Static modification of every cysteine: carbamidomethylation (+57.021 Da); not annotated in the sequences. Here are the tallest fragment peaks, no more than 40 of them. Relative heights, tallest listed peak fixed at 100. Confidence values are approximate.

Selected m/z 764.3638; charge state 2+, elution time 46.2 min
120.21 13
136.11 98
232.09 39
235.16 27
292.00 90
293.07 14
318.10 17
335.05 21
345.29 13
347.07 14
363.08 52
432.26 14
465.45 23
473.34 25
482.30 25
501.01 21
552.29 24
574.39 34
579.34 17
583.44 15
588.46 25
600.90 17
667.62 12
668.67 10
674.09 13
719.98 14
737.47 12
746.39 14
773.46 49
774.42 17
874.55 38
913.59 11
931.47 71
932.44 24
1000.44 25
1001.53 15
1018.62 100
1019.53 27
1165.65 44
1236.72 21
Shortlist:
1) GAYAFSGTGQDQLGR 99%
Mods: none
Calculated monoisotopic mass: 1526.7114 Da
Bond coverage: 9 of 14
Protein match: Porin (KEC54_17605, A0A1P8QSD2)
Species: Methylorubrum extorquens
Observed mass: 1526.713 Da
Order not fixed by the main ion series: G1-Y3, G9-Q10, Q12-L13, G14-R15
Ions assigned: y(2) +GR 232.09 | y(4) +QL 473.34 | y(5) +D 588.46 | y(7) +GQ 773.46 | y(8) +T 874.55 | y(9) +G 931.47 | y(10) +S 1018.62 | y(11) +F 1165.65 | y(11)++ 583.44 | y(12) +A 1236.72 | b(3) +GAY 292.00 | b(4) +A 363.08 | y(9)-H2O 913.59 | y(10)-H2O++ 501.01 | y(11)-H2O++ 574.39 | b(6)-H2O 579.34 | b(8)-H2O 737.47 | a(5) 482.30 | y(3) or b(4)-H2O 345.29 | imm. F 120.21 | imm. Y 136.11 | y(7) 13C 774.42 | y(9) 13C 932.44 | y(10) 13C 1019.53

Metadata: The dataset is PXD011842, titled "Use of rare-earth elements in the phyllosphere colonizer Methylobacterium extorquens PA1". Sample from Methylorubrum extorquens PA1. The sample: strain: PA1; material: bacterial cells; setting: in planta (Arabidopsis thaliana phyllosphere). Proteins were digested with trypsin. Instrument used: Orbitrap Fusion. Fragmentation used: HCD. Expect fragment mass errors of up to 0.5 m/z.